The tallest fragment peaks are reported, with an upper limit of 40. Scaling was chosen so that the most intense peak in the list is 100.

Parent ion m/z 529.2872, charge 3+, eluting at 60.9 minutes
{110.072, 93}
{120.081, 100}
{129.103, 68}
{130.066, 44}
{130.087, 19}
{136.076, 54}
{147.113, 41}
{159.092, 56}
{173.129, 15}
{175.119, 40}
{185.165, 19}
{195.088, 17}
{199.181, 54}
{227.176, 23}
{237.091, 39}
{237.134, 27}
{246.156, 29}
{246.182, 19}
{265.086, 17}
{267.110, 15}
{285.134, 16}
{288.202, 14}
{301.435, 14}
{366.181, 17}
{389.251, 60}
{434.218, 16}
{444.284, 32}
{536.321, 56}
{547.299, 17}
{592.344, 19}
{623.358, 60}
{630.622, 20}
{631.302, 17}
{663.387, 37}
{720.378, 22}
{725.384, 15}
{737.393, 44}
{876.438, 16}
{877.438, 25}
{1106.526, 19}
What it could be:
1. IIVHEAWNSFTIR (confidence 99%)
Chemical formula: C74H112N20O19; Explained intensity: 57%; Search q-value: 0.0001; Protein's organism: Danio rerio; Observed mass: 1584.840 Da
Peak annotations:
{110.072, 93} = imm(H)
{120.081, 100} = imm(F)
{129.103, 68} = ?
{130.066, 44} = ?
{130.087, 19} = ?
{136.076, 54} = ?
{147.113, 41} = ?
{159.092, 56} = imm(W)
{173.129, 15} = ?
{175.119, 40} = y(1)
{185.165, 19} = ?
{195.088, 17} = ?
{199.181, 54} = a(2)
{227.176, 23} = b(2)
{237.091, 39} = ?
{237.134, 27} = VH internal
{246.156, 29} = ?
{246.182, 19} = ?
{265.086, 17} = ?
{267.110, 15} = HE internal
{285.134, 16} = ?
{288.202, 14} = y(2)
{301.435, 14} = ?
{366.181, 17} = VHE internal
{389.251, 60} = y(3)
{434.218, 16} = ?
{444.284, 32} = ?
{536.321, 56} = y(4)
{547.299, 17} = ?
{592.344, 19} = b(5)
{623.358, 60} = y(5)
{630.622, 20} = ?
{631.302, 17} = ?
{663.387, 37} = b(6)
{720.378, 22} = y(6)-17
{725.384, 15} = ?
{737.393, 44} = y(6)
{876.438, 16} = ?
{877.438, 25} = ?
{1106.526, 19} = y(9)-17

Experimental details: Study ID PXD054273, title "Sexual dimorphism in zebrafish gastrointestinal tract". Organism of origin: Danio rerio. Enzyme used for proteolysis: trypsin. The mass spectrometer used was Q Exactive HF, with HCD as the fragmentation method.